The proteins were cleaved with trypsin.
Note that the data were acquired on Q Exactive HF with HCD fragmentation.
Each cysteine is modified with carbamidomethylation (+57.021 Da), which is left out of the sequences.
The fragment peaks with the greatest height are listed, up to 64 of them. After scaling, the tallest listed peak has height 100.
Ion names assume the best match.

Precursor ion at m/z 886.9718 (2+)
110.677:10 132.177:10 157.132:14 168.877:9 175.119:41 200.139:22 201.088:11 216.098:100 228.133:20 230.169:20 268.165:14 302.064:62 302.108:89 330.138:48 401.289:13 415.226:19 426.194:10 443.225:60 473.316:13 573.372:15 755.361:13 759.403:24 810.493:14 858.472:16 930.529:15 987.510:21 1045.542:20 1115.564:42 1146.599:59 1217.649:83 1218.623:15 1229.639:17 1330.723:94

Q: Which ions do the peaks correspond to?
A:
175.119 y1 +R
573.372 y5
930.529 y8 +IDE
1045.542 y9 +D
1146.599 y10 +T
1330.723 y12 +LA
216.098 b2 +NT
330.138 b3 +N
443.225 b4 +I
426.194 b4-NH3
415.226 a4
200.139 internal-NI-CO
228.133 internal-NI

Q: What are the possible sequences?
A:
- NTNILATDIDETILAR | 0.99
Probable second peptide in the scan: ITAEELQEVENDLIR, charge 2, m/z 886.45; its peaks: y3 401.289, y6 759.403, y7 858.472, y8 987.510, y9 1115.564